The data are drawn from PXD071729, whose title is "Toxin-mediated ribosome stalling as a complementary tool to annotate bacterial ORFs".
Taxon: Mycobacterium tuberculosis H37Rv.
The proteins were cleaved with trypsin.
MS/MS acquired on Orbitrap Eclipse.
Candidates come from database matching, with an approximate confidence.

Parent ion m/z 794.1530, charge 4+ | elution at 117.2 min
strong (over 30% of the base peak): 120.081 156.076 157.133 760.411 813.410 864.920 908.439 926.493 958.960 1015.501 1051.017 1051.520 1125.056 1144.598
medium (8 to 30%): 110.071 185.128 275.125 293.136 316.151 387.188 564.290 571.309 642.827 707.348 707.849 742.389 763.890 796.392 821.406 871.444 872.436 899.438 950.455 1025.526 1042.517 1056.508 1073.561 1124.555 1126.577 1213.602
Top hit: ALSDLANQLFALTSSDIEASTHQPVTGLHH (confidence 0.99)
Modified residues: none | Formula: C138H217N39O47 | Intensity explained: 95% | Cleavages seen: 21 of 29 | Source protein: Uncharacterized protein Rv2632c (Rv2632c, P9WL61) | Protein positions: 64-93 | Protein's organism: Mycobacterium tuberculosis | Order not shown by the fragments: A1-L2, S3-D4, L5-A6, N7-Q8, H22-Q23, P24-V25, T26-L28
Fragment annotation: [(156.076, "y1 +H"), (293.136, "y2 +H"), (564.290, "y5 +TGL"), (760.411, "y7 +PV"), (1025.526, "y9 +HQ"), (1126.577, "y10 +T"), (1213.602, "y11 +S"), (642.827, "y12++ +A"), (707.348, "y13++ +E"), (763.890, "y14++ +I"), (821.406, "y15++ +D"), (864.920, "y16++ +S"), (908.439, "y17++ +S"), (958.960, "y18++ +T"), (1015.501, "y19++ +L"), (1051.017, "y20++ +A"), (1124.555, "y21++ +F"), (185.128, "b2 +AL"), (387.188, "b4 +SD"), (571.309, "b6 +LA"), (813.410, "b8 +NQ"), (926.493, "b9 +L"), (1073.561, "b10 +F"), (1144.598, "b11 +A"), (275.125, "y2-H2O"), (871.444, "y8-NH3"), (899.438, "y17-H2O++"), (950.455, "y18-NH3++"), (1042.517, "y20-NH3++"), (157.133, "a2"), (316.151, "internal LSD"), (110.071, "imm. H"), (120.081, "imm. F"), (707.849, "y13++ isotope"), (1051.520, "y20++ isotope"), (1125.056, "y21++ isotope")]